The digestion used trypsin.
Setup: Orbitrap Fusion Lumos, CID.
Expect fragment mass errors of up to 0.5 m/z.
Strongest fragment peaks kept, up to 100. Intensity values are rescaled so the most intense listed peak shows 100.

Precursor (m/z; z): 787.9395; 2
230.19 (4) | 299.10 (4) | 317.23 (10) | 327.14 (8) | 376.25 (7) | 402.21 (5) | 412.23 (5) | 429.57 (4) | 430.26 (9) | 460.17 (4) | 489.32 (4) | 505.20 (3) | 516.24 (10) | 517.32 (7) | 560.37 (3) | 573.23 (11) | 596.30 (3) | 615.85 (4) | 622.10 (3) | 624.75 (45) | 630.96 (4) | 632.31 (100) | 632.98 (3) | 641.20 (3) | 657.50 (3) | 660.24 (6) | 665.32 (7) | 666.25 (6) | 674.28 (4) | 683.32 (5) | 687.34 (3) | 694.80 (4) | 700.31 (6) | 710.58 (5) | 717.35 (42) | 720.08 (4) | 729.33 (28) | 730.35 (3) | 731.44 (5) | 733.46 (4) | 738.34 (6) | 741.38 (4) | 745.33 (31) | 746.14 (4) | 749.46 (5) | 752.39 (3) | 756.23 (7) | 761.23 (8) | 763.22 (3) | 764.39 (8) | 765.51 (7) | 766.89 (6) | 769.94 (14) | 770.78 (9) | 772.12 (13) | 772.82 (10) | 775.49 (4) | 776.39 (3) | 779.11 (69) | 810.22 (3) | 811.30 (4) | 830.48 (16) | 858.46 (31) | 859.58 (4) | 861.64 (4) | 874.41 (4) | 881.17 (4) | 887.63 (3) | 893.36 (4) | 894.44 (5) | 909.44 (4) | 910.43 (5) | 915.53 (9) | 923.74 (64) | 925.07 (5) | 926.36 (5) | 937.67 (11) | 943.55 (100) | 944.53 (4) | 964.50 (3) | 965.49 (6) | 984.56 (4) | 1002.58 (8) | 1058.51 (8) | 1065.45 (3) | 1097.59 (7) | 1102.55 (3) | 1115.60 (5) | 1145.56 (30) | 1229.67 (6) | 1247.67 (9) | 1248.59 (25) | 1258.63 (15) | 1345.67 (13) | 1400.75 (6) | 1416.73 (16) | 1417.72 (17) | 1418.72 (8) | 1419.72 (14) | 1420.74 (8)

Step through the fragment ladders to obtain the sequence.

The 2+ precursor ion, m/z 787.9395, has neutral mass 1573.864 Da.

The y series goes from the C-terminus, and its starting value is water plus a proton (19.018):
y 460.17: +441.15 = an unresolved gap
y 660.24: +200.07 = a gap that fits A + E, or L/I + S, or T + V (order open)
y 717.35: +57.11 = G
y 830.48: +113.13 = L/I
y 943.55: +113.07 = L/I
y 1058.51: +114.96 = D
y 1145.56: +87.05 = S
y 1258.63: +113.07 = L/I
The gap from the last y ion to the whole peptide (MH+) is 316.24, which corresponds to S with the terminal +229.16

Starting from a proton (1.007), the b series reads from the N-terminus:
b1 317.23: +316.22 = S with the terminal +229.16
b2 430.26: +113.03 = L/I
b3 517.32: +87.06 = S
b4 632.31: +114.99 = D
b5 745.33: +113.02 = L/I
b6 858.46: +113.13 = L/I
b7 915.53: +57.07 = G
b8 1002.58: +87.05 = S
b9 1115.60: +113.02 = L/I
b10 1229.67: +114.07 = N
b12 1400.75: +171.08 = a gap that fits G + N (order open)
Remaining mass between the last b ion and MH+ - H2O: 156.11 = R

Together the steps give [TMT6plex]-SLSDLLGSLN[171.08]R, with each open stretch written as its mass. Read L as L or I.

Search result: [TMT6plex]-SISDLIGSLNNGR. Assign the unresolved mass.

- NG: calculated 171.064, observed 171.08
The peptide's calculated mass is 1573.863 Da.

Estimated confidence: 99%
Assigned peaks:
- b4, 632.31
- y9, 943.55
- prec-18^2, 779.11
- y7, 717.35
- b5, 745.33
- b6, 858.46
- y11, 1145.56
- y8, 830.48
- y12, 1258.63
- y5 or y11^2, 573.23
- b1, 317.23
- b2, 430.26
- b7, 915.53
- y10, 1058.51
- b8, 1002.58
- b3, 517.32
- b9-18, 1097.59
- y7-17, 700.31
- y6, 660.24
- b12, 1400.75
- b10, 1229.67
- b9, 1115.60
- b2-18, 412.23
- a2, 402.21
- b8-18, 984.56
- b6 M+1, 859.58
- y9 M+1, 944.53
- b5 M+1, 746.14
- a3, 489.32
- y4, 460.17